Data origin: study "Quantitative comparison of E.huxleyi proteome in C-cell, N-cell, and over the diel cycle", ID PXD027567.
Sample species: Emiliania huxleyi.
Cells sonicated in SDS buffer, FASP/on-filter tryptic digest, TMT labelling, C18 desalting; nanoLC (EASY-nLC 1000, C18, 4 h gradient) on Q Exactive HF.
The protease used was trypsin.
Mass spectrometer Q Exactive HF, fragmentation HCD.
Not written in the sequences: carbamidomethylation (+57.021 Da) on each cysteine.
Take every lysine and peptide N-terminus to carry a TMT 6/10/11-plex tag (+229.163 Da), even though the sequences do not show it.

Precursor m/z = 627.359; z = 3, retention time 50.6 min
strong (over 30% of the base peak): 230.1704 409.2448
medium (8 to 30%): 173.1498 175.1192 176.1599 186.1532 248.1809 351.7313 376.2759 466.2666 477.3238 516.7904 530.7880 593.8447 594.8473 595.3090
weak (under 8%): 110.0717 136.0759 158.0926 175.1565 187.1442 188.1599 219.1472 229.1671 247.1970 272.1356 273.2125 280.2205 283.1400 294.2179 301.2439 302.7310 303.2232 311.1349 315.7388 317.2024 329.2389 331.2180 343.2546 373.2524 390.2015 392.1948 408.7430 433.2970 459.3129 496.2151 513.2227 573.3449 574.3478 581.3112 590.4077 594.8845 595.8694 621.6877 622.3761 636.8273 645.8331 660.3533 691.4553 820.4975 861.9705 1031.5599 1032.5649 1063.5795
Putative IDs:
1. KDDNEETLTK, probability 99%
Explained intensity: 53%
Bonds covered: 9 of 9
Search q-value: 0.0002
Protein match: Adenylate kinase (EMIHUDRAFT_444171, R1CAB2)
Protein positions: 188-197
Residues the ladder does not order: none
Fragment assignments: 376.2759 = y1; 477.3238 = y2; 590.4077 = y3; 691.4553 = y4; 820.4975 = y5; 1063.5795 = y7; 294.2179 = b1++; 351.7313 = b2++; 409.2448 = b3++; 466.2666 = b4++; 530.7880 = b5++; 595.3090 = b6++; 645.8331 = b7++; 459.3129 = y2-H2O; 636.8273 = b7-H2O++; 621.6877 = p-NH3+++; 230.1704 = cleaved tag